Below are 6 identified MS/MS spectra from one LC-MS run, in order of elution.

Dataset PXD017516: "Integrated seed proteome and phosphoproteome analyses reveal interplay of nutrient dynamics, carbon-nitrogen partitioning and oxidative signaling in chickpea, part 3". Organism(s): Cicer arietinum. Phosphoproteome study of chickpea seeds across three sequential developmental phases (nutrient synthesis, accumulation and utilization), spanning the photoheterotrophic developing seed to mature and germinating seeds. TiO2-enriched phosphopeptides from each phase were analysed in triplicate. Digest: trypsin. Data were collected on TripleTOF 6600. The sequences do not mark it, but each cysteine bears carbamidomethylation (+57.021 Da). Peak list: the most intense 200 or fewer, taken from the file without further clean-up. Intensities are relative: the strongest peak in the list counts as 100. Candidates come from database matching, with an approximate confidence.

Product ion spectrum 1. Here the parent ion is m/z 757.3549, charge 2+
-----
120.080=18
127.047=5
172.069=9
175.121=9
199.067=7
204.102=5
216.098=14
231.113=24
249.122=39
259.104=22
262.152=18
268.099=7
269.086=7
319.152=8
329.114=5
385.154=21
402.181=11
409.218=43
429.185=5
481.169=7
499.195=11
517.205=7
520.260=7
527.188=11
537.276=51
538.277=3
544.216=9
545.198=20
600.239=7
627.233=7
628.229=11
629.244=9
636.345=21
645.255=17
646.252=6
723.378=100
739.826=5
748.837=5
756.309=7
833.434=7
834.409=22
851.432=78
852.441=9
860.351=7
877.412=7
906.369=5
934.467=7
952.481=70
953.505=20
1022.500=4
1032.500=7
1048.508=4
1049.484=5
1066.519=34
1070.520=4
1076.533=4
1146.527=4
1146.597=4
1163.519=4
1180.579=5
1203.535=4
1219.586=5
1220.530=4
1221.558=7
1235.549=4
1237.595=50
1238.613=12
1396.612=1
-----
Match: EFGNNTQSVQFSR
Probability: 99%
Mass error: -0.3 ppm
Cleavages seen: 11 of 12
Stretches of unproven order: E1-F2
Interpreted peaks: immonium F (120.080), int GN (172.069), y1 (175.121), int NT (216.098), a2 (249.122), b2-H2O (259.104), y2 (262.152), y3 (409.218), y4-NH3 (520.260), y4 (537.276), y4 isotope (538.277), b5-H2O (544.216), b5-NH3 (545.198), y5 (636.345), b6-H2O (645.255), y6 (723.378), parent-NH3 2+ (748.837), y7-H2O (833.434), y7-NH3 (834.409), y7 (851.432), y7 isotope (852.441), b8-H2O (860.351), y8-H2O (934.467), y8 (952.481), y9-H2O (1048.508), y9-NH3 (1049.484), y9 (1066.519), y10-NH3 (1163.519), y10 (1180.579), y11-H2O (1219.586), b11-NH3 (1235.549), y11 (1237.595)

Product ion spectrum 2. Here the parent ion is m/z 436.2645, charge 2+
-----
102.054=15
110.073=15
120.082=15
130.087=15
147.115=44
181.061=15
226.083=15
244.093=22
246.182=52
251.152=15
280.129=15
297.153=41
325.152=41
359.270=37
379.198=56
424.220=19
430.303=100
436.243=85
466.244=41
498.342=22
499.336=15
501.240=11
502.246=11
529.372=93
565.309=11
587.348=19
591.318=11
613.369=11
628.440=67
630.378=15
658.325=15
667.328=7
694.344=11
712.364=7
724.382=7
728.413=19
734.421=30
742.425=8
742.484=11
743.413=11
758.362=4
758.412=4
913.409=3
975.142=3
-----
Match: ENVVALVK
Probability: 99%
Mass error: -3.5 ppm
Cleavages seen: 7 of 7
Protein: Inosine-5'-monophosphate dehydrogenase (LOC101505413, A0A1S2XT07)
Protein's organism: Cicer arietinum
Stretches of unproven order: none
Interpreted peaks: a1 (102.054), y1-NH3 (130.087), y1 (147.115), b2-H2O (226.083), b2 (244.093), y2 (246.182), b3-H2O (325.152), y3 (359.270), b4-H2O (424.220), y4 (430.303), y5 (529.372), y6 (628.440), y7 (742.484)

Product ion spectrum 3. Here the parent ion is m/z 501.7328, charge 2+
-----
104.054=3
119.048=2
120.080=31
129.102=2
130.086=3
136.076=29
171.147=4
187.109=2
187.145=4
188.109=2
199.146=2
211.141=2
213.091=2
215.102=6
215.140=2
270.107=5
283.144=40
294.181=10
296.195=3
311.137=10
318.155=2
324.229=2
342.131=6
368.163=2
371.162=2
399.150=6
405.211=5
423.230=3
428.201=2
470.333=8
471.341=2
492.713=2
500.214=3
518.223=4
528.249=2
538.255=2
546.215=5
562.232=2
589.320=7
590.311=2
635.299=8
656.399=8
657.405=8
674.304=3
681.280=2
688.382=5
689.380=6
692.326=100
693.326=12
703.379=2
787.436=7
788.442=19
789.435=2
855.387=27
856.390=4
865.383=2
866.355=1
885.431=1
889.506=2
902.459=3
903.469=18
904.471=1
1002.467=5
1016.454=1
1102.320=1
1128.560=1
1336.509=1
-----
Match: FYGPDEFK
Probability: 99%
Mass error: +1.6 ppm
Cleavages seen: 6 of 7
Protein: Large ribosomal subunit protein uL10c (LOC101507539, A0A1S2YNZ5)
Protein's organism: Cicer arietinum
Stretches of unproven order: F7-K8
Interpreted peaks: immonium F (120.080), y1-H2O (129.102), y1-NH3 (130.086), immonium Y (136.076), int GPD (270.107), a2 (283.144), y2 (294.181), b2 (311.137), y5 2+ (318.155), int PDE (342.131), b3 (368.163), int GPDE (399.150), y3-H2O (405.211), y3 (423.230), y7 2+ (428.201), y4 (538.255), b5-H2O (562.232), y5 (635.299), y6-H2O (674.304), y6 (692.326), y6 isotope (693.326), y7 (855.387), y7 isotope (856.390)

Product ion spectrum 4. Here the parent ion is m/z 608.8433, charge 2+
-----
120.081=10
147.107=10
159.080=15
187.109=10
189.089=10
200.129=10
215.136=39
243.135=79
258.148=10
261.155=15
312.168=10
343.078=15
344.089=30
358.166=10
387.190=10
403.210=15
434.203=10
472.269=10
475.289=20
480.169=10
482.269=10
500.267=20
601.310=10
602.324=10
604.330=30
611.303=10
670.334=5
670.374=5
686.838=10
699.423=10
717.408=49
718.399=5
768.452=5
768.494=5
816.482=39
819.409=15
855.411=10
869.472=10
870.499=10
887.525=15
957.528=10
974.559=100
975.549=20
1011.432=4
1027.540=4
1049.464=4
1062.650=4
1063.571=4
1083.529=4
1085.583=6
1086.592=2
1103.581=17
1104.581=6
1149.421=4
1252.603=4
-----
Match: IESAVLETLNK
Probability: 99%
Mass error: +0.8 ppm
Cleavages seen: 8 of 10
Protein: 3-isopropylmalate dehydrogenase (LOC101502483, A0A1S2XB48)
Protein's organism: Cicer arietinum
Stretches of unproven order: T8-L9, N10-K11
Interpreted peaks: a2 (215.136), b2 (243.135), y2 (261.155), int ESAV (387.190), y4 (475.289), b5-H2O (482.269), b5 (500.267), y5 (604.330), y6 (717.408), y7 (816.482), y8-NH3 (870.499), y8 (887.525), y9-NH3 (957.528), y9 (974.559), y10-H2O (1085.583), y10-H2O isotope (1086.592), y10 (1103.581), y10 isotope (1104.581)

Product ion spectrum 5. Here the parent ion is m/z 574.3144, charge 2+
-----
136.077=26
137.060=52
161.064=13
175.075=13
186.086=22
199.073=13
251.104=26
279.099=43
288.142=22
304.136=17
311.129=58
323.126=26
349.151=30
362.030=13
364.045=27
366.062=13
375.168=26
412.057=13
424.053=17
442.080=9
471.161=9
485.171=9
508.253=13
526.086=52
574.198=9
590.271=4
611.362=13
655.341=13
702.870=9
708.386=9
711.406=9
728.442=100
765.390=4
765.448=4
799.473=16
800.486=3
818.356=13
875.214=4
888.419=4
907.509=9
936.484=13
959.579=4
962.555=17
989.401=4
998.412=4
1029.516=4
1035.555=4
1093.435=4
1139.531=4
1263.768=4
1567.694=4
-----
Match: ANYAPPFLVR
Probability: 85%
Mass error: -3.8 ppm
Cleavages seen: 3 of 9
Protein: Myosin-17 (LOC101503438, A0A1S2YPL8)
Protein's organism: Cicer arietinum
Stretches of unproven order: A1-N2, P5-R10
Interpreted peaks: immonium Y (136.077), b2 (186.086), b3 (349.151), y6-NH3 (711.406), y6 (728.442), y7 (799.473), y8 (962.555)

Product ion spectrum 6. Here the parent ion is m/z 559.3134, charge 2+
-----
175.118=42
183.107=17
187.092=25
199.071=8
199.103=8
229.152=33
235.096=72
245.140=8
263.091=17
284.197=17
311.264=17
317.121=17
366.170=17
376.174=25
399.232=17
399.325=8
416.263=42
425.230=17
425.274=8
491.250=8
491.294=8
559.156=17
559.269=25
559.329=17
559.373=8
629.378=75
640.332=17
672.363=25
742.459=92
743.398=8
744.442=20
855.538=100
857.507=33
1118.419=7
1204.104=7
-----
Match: MMLLNVLQR
Probability: 99%
Mass error: -2.2 ppm
Cleavages seen: 5 of 8
Protein: HECT-type E3 ubiquitin transferase (LOC101507659, A0A1S2XJW6)
Protein's organism: Cicer arietinum
Stretches of unproven order: N5-V6, L7-Q8
Interpreted peaks: y1 (175.118), a2 (235.096), b2 (263.091), b3 (376.174), y3-NH3 (399.232), y3 (416.263), y5 (629.378), y6 (742.459), y7 (855.538)